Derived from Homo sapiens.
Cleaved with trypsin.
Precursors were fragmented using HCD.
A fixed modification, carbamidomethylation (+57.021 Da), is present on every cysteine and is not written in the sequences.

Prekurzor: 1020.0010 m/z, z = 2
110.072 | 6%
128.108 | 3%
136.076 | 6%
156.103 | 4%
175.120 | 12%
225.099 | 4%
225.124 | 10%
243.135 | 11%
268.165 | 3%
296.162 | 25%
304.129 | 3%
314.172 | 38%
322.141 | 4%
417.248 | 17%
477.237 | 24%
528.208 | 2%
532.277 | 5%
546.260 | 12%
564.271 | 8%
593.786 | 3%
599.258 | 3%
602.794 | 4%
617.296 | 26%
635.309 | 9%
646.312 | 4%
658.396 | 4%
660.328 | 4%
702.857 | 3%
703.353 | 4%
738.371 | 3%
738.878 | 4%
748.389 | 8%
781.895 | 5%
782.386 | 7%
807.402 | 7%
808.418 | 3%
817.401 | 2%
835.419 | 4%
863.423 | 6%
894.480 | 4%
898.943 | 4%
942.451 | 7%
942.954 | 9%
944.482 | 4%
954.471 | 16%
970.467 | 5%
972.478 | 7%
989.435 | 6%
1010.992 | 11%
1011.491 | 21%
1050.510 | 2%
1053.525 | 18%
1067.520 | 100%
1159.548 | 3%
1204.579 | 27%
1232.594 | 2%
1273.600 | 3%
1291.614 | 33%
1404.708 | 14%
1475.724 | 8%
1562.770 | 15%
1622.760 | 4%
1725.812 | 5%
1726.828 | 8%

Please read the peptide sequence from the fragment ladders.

Precursor at m/z 1020.0010 and 2+, hence neutral mass 2037.987 Da.

y ions in order from the C-terminus, measured from water plus a proton (19.018):
y1 175.120: +156.102 = R
y3 417.248: +242.128 = a gap that fits E + L/I, or K + N (order open)
y4 532.277: +115.029 = D
y5 660.328: +128.051 = Q
y6 807.402: +147.074 = F
y7 970.467: +163.065 = Y
y8 1067.520: +97.053 = P
y9 1204.579: +137.059 = H
y10 1291.614: +87.035 = S
y11 1404.708: +113.094 = L/I
y13 1562.770: +158.062 = a gap that fits A + S, or G + T (order open)
Subtracting the last y ion from MH+: 476.22 = a stretch of undetermined residues

b-ion series, N-terminus onward, starting at 1.007 (a proton):
b1 156.103: +155.096 = L/I with the terminal +42.01
b2 243.135: +87.032 = S
b3 314.172: +71.037 = A
b4 477.237: +163.065 = Y
b5 564.271: +87.034 = S
b6 635.309: +71.038 = A
b7 748.389: +113.080 = L/I
b8 835.419: +87.030 = S
b9 972.478: +137.059 = H
b11 1232.594: +260.116 = a gap that fits L/I + M(+15.99), or P + Y (order open)
b(n) 1622.760: +390.166 = a stretch of undetermined residues
Going from the last b ion to the whole peptide (MH+ minus water): 398.22 = a stretch of undetermined residues

Sequence with mass gaps: (+42.01)-LSAYSALSHPYFQD[gap 242.128]R. Leu and Ile weigh the same, so both are written L.

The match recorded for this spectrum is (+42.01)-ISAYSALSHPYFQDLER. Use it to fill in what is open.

Gap 242.128 -> LE (242.127)
Calculated mass 2037.980 Da; observed 2037.987 Da.

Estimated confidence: 99%
Peaks accounted for: immonium H = 110.072, a1 = 128.108, immonium Y = 136.076, b1 = 156.103, y1 = 175.120, int(SH) = 225.099, b2-H2O = 225.124, b2 = 243.135, b3-H2O = 296.162, int(SAY-H2O) = 304.129, b3 = 314.172, int(SAY) = 322.141, y3 = 417.248, b4 = 477.237, y4 = 532.277, b5-H2O = 546.260, b5 = 564.271, y9-H2O++ = 593.786, y9++ = 602.794, b6-H2O = 617.296, b6 = 635.309, y10++ = 646.312, y5 = 660.328, y11++ = 702.857, y11++ iso1 = 703.353, y12++ = 738.371, y12++ iso1 = 738.878, b7 = 748.389, y13++ = 781.895, y6 = 807.402, b8-H2O = 817.401, b8 = 835.419, y14++ = 863.423, y15++ = 898.943, y16++ = 942.451, y16++ iso1 = 942.954, a9 = 944.482, b9-H2O = 954.471, y7 = 970.467, b9 = 972.478, p-H2O++ = 1010.992, p-NH3++ = 1011.491, y8-NH3 = 1050.510, y8 = 1067.520, y9 = 1204.579, b11 = 1232.594, y10-H2O = 1273.600, y10 = 1291.614, y11 = 1404.708, y12 = 1475.724, y13 = 1562.770, b14 = 1622.760, y14 = 1725.812, y14 iso1 = 1726.828